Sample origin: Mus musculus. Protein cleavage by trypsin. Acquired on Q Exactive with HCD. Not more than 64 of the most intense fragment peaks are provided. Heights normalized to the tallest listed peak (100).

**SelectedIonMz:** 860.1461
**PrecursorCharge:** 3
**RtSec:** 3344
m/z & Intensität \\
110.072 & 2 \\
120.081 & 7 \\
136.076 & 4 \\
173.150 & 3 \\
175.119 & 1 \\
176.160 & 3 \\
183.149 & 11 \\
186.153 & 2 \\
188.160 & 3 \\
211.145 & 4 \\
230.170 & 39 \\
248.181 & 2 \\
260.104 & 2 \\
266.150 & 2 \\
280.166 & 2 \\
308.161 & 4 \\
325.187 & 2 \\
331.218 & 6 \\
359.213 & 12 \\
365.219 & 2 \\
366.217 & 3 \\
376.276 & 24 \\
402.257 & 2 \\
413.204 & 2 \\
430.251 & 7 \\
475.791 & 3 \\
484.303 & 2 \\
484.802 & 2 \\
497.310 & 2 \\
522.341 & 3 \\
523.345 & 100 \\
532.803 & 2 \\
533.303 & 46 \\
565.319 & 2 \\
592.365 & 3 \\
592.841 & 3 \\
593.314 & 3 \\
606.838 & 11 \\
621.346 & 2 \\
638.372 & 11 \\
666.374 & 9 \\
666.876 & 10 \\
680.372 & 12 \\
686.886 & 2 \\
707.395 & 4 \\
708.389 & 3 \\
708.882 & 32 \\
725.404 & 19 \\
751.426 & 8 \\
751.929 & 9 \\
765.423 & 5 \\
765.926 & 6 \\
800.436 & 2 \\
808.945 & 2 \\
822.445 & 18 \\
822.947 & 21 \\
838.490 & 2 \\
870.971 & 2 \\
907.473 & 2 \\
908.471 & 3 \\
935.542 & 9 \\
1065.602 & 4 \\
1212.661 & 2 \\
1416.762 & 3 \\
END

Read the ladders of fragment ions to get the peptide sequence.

Given a precursor m/z of 860.1461 and a charge of 3+, the neutral mass equals 2577.416 Da.

Take water plus a proton (19.018) as the start and read the y series from the C-terminus:
y1 376.276: +357.258 = K(+229.16)
y2 523.345: +147.069 = F
y3 638.372: +115.027 = a mass that would fit D
y4 725.404: +87.032 = S
y5 838.490: +113.086 = L/I
y6 935.542: +97.052 = P
Difference between MH+ and the last y ion: 1642.88 = an unassigned stretch

b series, reading in from the N-terminus, initial value a proton (1.007):
b1 359.213: +358.206 = E with the terminal +229.16
b2 430.251: +71.038 = A
b3 593.314: +163.063 = Y
b5 1065.602: +472.288 = a gap (could be D + K(+229.16), in either order)
b6 1212.661: +147.059 = F
b8 1416.762: +204.101 = a gap (could be F + G, in either order)

Joining the ladders at b 1416.762 and y 935.542: 227.13 = a gap (could be A + R, or L/I + N, or Q + V, in either order)

The steps fix (tmt)-EAY[gap 472.288]F[gap 204.101][gap 227.13]PLS[gap 115.027]FK(tmt), where a mass stands for residues that they leave open. Leu and Ile weigh the same, so both are written L.

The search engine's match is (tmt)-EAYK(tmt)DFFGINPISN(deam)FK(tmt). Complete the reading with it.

472.288 = K(tmt)D (calculated 472.285)
204.101 = FG (calculated 204.090)
227.13 = IN (calculated 227.127)
115.027 = N(deam) (calculated 115.027)
Whole peptide: calculated 2577.409 Da, measured 2577.416.

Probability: 0.99
Fragment matches: {"120.081": "F immonium", "136.076": "Y immonium", "183.149": "int. PI-CO", "211.145": "int. PI", "230.170": "cleaved tag", "325.187": "int. INP", "331.218": "a1", "359.213": "b1", "376.276": "y1", "402.257": "a2", "413.204": "int. PISN(deam)", "430.251": "b2", "475.791": "b4 2+", "523.345": "y2", "533.303": "b5 2+", "565.319": "a3", "592.365": "int. AYK(tmt)", "593.314": "b3", "606.838": "b6 2+", "621.346": "y3-NH3", "638.372": "y3", "680.372": "b7 2+", "707.395": "y4-H2O", "708.882": "b8 2+", "725.404": "y4", "765.423": "b9 2+", "765.926": "b9 2+ isotope", "822.445": "b10 2+", "822.947": "b10 2+ isotope", "838.490": "y5", "870.971": "b11 2+", "935.542": "y6", "1065.602": "b5", "1212.661": "b6", "1416.762": "b8"}